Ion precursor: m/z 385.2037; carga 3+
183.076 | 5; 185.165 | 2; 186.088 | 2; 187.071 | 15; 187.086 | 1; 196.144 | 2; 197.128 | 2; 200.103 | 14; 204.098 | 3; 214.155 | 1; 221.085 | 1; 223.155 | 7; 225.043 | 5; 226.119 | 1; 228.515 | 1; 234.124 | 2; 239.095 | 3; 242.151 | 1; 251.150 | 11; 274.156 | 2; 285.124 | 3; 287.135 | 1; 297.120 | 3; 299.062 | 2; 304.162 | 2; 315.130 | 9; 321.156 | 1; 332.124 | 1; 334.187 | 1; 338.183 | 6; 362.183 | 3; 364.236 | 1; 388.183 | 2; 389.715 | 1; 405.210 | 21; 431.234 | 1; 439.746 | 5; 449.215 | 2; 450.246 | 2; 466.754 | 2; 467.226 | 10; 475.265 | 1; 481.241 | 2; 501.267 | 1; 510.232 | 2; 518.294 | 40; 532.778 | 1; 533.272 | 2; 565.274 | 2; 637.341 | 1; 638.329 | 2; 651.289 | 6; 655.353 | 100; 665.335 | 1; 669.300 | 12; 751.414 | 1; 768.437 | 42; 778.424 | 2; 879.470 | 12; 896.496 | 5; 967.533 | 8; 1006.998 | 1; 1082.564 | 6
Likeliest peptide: ADAQIHITER (prob. 0.99)
Modified residues: none
Formula: C48H80N16O17
Theoretical neutral mass: 1152.5887 Da
Cleavages seen: 8 of 9
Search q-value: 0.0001
From protein: Protein SPA2 (SPA2, P23201)
Residues: 1195-1204
Interpreted peaks:
* 187.07 = b2
* 200.10 = int. AQ
* 214.16 = int. QI-28
* 223.16 = int. IH-28
* 242.15 = int. QI
* 251.15 = int. IH
* 287.14 = y2-17
* 304.16 = y2
* 315.13 = int. DAQ
* 364.24 = int. IHI
* 388.18 = y3-17
* 405.21 = y3
* 439.75 = y7-18(2+)
* 450.25 = int. AQIH
* 475.27 = y8-18(2+)
* 481.24 = b5-18
* 501.27 = y4-17
* 518.29 = y4
* 532.78 = y9-18(2+)
* 533.27 = y9-17(2+)
* 637.34 = y5-18
* 638.33 = y5-17
* 655.35 = y5
* 751.41 = y6-17
* 768.44 = y6
* 879.47 = y7-17
* 896.50 = y7
* 967.53 = y8
* 1082.56 = y9

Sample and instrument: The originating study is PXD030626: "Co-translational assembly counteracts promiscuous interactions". Sample origin: Saccharomyces cerevisiae. Sample details: material: affinity pull-down eluate. Protein digestion was performed with trypsin. Acquired on Orbitrap Fusion Lumos. Note that fragments of known charge are reported as if singly charged.